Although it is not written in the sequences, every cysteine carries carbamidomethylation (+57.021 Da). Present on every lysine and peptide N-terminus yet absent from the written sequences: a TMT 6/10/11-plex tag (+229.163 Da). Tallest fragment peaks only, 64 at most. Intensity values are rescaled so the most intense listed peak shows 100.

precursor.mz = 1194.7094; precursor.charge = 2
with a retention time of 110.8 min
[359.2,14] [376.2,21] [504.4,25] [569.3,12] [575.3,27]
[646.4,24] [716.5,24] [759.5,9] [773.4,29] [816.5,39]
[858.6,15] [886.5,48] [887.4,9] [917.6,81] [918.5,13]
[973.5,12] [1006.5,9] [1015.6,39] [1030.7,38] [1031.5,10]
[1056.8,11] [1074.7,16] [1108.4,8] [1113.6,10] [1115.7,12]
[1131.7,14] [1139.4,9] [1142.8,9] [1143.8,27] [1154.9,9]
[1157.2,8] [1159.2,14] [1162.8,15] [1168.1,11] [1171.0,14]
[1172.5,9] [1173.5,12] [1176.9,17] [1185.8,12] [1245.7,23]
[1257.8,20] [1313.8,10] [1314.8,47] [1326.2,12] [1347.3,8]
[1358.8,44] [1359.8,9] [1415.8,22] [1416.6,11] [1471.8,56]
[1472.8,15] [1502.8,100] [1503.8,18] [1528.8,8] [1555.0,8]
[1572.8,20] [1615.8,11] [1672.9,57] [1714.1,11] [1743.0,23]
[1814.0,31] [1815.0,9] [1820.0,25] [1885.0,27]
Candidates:
1) EPLFGISTGNLITGLAAGAK - 0.99
From protein: Carbamoyl-phosphate synthase [ammonia], mitochondrial (CPS1, P31327)
Precursor neutral mass: 2387.404 Da
Residues whose order the peaks leave open: P2-L3, G18-A19
Identified fragments:
359.2 b1
376.2 y1
504.4 y3
569.3 b3
575.3 y4
646.4 y5
716.5 b4
759.5 y6
773.4 b5
816.5 y7
886.5 b6
887.4 b6 isotope
917.6 y8
918.5 y8 isotope
973.5 b7
1015.6 y19++
1030.7 y9
1074.7 b8
1113.6 b9-H2O
1131.7 b9
1143.8 y10
1185.8 p-H2O++
1245.7 b10
1257.8 y11
1314.8 y12
1358.8 b11
1359.8 b11 isotope
1415.8 y13
1416.6 y13 isotope
1471.8 b12
1472.8 b12 isotope
1502.8 y14
1503.8 y14 isotope
1572.8 b13
1615.8 y15
1672.9 y16
1743.0 b15
1814.0 b16
1815.0 b16 isotope
1820.0 y17
1885.0 b17

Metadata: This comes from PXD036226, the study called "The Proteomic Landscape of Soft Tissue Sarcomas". Organism: Homo sapiens. Sample details: material: formalin-fixed paraffin-embedded tumour tissue; clinical group: soft tissue sarcoma; mixed: 10 sarcoma patient samples plus pooled reference; fraction: high-pH fraction 05. Digestion was done with trypsin. Measured on Orbitrap Fusion Lumos (CID). MS2 resolution: low (0.5 m/z tolerance).